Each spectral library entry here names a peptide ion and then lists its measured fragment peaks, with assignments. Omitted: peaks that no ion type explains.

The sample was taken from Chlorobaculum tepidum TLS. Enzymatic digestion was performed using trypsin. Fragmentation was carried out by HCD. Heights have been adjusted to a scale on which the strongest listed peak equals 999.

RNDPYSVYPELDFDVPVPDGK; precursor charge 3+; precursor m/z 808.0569
1) 197.128	115 internal VP
2) 199.107	182 internal PE-CO
3) 204.134	280 y(2)
4) 213.086	67 internal DP
5) 227.102	405 internal PE
6) 270.109	87 internal PDG
7) 319.161	102 y(3)
8) 340.186	94 internal PEL
9) 378.130	113 internal DFD
10) 386.178	653 b(3)
11) 398.203	128 y(4)-H2O
12) 416.214	999 y(4)
13) 455.214	256 internal PELD
14) 612.335	480 y(6)
15) 711.404	96 y(7)
16) 715.315	287 b(6)-H2O
17) 717.308	207 internal PELDFD
18) 733.330	142 b(6)
19) 804.400	393 a(7)
20) 826.431	91 y(8)
21) 832.395	507 b(7)
22) 967.462	494 a(8)
23) 973.491	95 y(9)
24) 995.458	678 b(8)
25) 1088.525	112 y(10)
26) 1193.558	80 a(10)
27) 1221.552	154 b(10)
28) 1449.668	82 b(12)
29) 1711.753	78 b(14)
30) 1712.763	107 b(14) iso1
Est. probability: 99%

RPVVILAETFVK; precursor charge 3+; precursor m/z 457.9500
1) 197.128	227 y(3)++
2) 284.123	192 internal AET-H2O
3) 302.135	134 internal AET
4) 353.230	180 b(3)
5) 393.249	137 y(3)
6) 424.304	363 a(4)
7) 449.203	171 internal AETF
8) 452.298	999 b(4)
9) 494.297	211 y(4)
10) 537.387	452 a(5)
11) 565.382	855 b(5)
12) 623.342	277 y(5)
13) 678.466	214 b(6)
14) 694.377	556 y(6)
15) 807.461	373 y(7)
Est. probability: 99%

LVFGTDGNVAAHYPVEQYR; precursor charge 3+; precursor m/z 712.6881
1) 185.164	999 a(2)
2) 213.159	333 b(2)
3) 287.099	67 internal DGN
4) 326.171	58 internal PVE
5) 466.240	105 y(3)
6) 595.282	66 y(4)
7) 752.366	59 y(13)++
8) 791.404	763 y(6)
9) 888.920	139 y(16)++
10) 954.464	538 y(7)
11) 962.448	76 y(17)++
12) 1091.527	333 y(8)
13) 1162.564	320 y(9)
14) 1233.601	277 y(10)
15) 1234.603	299 y(10) iso1
16) 1332.660	78 y(11)
Est. probability: 99%

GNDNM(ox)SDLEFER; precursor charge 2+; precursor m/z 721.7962
1) 249.122	87 internal EF-CO
2) 269.088	84 b(3)-H2O
3) 277.118	113 internal EF
4) 287.099	91 b(3)
5) 304.161	174 y(2)
6) 451.230	562 y(3)
7) 580.273	523 y(4)
8) 693.358	638 y(5)
9) 808.383	479 y(6)
10) 877.407	176 y(7)-H2O
11) 895.416	999 y(7)
12) 978.455	228 y(8)-CH4SO
13) 1042.453	113 y(8)
14) 1092.495	141 y(9)-CH4SO
Est. probability: 99%

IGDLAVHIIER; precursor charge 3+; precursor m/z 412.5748
1) 185.128	56 internal LA
2) 199.180	43 internal II-CO
3) 201.123	140 internal DL-CO
4) 209.139	32 internal VH-CO
5) 215.139	35 internal IE-CO
6) 223.155	159 internal HI-CO
7) 227.175	31 internal II
8) 229.118	142 internal DL
9) 237.134	132 internal VH
10) 243.134	36 internal IE
11) 251.150	169 internal HI
12) 258.144	59 a(3)
13) 286.140	553 b(3)
14) 287.135	26 y(2)-NH3
15) 300.155	67 internal DLA
16) 304.161	72 y(2)
17) 308.171	98 internal AVH
18) 334.198	466 y(5)++
19) 350.219	76 internal VHI
20) 357.177	174 internal GDLA
21) 364.234	29 internal HII
22) 383.732	78 y(6)++
23) 400.219	40 y(3)-NH3
24) 417.245	328 y(3)
25) 419.251	89 y(7)++
26) 421.256	50 internal LAVH
27) 475.793	114 y(8)++
28) 493.278	31 internal HIIE
29) 530.330	558 y(4)
30) 561.818	46 y(10)++
31) 650.363	77 y(5)-NH3
32) 667.389	999 y(5)
33) 706.382	29 b(7)
34) 766.457	434 y(6)
35) 837.494	408 y(7)
Est. probability: 99%